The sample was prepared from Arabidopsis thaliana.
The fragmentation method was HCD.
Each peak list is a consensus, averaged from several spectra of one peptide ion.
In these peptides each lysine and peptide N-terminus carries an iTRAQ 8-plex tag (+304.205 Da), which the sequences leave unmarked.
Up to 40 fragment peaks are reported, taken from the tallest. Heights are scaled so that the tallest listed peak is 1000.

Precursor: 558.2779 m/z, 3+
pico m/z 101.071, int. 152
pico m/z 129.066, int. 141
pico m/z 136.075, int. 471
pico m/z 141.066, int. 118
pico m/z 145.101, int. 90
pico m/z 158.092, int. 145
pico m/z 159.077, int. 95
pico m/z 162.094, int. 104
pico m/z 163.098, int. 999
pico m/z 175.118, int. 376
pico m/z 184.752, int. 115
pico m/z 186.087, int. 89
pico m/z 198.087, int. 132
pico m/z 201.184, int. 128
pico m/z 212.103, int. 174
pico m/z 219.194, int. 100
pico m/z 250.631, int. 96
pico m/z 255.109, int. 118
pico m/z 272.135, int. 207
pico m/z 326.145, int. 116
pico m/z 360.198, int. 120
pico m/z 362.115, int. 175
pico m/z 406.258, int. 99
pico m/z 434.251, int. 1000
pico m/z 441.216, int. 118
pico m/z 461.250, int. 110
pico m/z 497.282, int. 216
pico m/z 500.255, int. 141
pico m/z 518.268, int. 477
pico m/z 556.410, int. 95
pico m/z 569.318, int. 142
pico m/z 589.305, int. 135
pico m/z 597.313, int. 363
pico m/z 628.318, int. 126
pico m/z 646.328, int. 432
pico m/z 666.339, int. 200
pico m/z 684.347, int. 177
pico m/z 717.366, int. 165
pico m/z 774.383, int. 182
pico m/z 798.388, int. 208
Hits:
1. EYSNTGAGAGTANR 99%
Chemical formula: C61[13C]7H109N22[15N]O26
Calculated monoisotopic mass: 1671.8119 Da
Intensity explained: 69%
Protein: Pectinesterase/pectinesterase inhibitor 3 (PME3, O49006)
Organism: Arabidopsis thaliana
Fragment annotation:
  434.251 b1
  518.268 y5
  136.075 immonium Y
  646.328 y7
  175.118 y1
  597.313 b2
  798.388 b4
  272.135 y2-NH3
  666.339 b3-H2O
  774.383 y9
  684.347 b3
  717.366 y8
  101.071 internal GA-CO
  158.092 y1-NH3
  569.318 a2
  129.066 internal GA
  500.255 y5-H2O
  589.305 y6
  628.318 y7-H2O
  360.198 y3
  141.066 internal TG-H2O
  461.250 y4
  406.258 a1
  250.631 y5-H2O 2+
  159.077 internal TG
  186.087 internal AN